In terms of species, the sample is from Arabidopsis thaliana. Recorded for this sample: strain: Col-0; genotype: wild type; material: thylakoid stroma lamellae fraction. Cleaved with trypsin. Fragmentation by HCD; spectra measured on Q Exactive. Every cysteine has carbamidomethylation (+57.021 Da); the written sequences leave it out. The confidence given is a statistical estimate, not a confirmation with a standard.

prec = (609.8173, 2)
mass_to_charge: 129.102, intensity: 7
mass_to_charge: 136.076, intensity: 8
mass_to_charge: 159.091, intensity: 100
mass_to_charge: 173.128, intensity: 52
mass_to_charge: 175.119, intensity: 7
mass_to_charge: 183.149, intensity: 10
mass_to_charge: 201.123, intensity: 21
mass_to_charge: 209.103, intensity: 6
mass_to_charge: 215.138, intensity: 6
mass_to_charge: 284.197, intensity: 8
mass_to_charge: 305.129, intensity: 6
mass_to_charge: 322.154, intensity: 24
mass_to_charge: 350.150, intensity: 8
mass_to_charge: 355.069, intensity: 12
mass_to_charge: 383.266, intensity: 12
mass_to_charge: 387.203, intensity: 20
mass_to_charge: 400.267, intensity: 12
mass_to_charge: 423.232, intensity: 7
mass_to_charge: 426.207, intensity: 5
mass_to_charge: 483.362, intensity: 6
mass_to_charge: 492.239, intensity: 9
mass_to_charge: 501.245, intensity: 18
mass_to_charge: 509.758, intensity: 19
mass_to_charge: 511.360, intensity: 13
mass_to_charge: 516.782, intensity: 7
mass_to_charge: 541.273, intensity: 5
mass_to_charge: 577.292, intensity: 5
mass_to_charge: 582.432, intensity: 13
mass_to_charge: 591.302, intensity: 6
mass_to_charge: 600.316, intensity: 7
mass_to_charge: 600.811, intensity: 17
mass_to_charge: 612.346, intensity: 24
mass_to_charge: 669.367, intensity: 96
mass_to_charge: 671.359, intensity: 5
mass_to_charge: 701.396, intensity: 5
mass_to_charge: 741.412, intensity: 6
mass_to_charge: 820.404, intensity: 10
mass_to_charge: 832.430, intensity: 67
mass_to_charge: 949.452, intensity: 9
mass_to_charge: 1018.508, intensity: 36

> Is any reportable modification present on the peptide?
No, there is none to report.

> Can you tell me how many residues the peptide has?
The peptide has 10 residues.

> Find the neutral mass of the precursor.
First m/z − 1.00728, then × 2: 1217.620 Da.

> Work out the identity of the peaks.
| m/z | ion |
|---|---|
| 400.267 | y3 |
| 612.346 | y5 |
| 669.367 | y6 |
| 832.430 | y7 |
| 1018.508 | y8 |
| 509.758 | y8^2 |
| 201.123 | b2 |
| 387.203 | b3 |
| 129.102 | y1-18 |
| 501.245 | y8-17^2 |
| 173.128 | a2 |
| 600.811 | precursor-18^2 |
| 322.154 | internal WY-28 |
| 350.150 | internal WY |
| 426.207 | internal GPDR |
| 136.076 | imm Y |
| 159.091 | imm W |

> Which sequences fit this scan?
1) SIWYGPDRPK 99%

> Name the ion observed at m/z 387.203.
Assignment for m/z 387.203: b3, i.e. the first 3 residues (SIW), charge 1+.

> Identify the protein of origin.
Chlorophyll a-b binding protein 2.4, chloroplastic (LHCB2.4, Q9XF87), residues 48 to 57 (other genes whose proteins hold it: 8).

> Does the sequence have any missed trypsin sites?
None present.

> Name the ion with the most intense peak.
m/z 159.091 is identified as imm W, representing the immonium ion of tryptophan.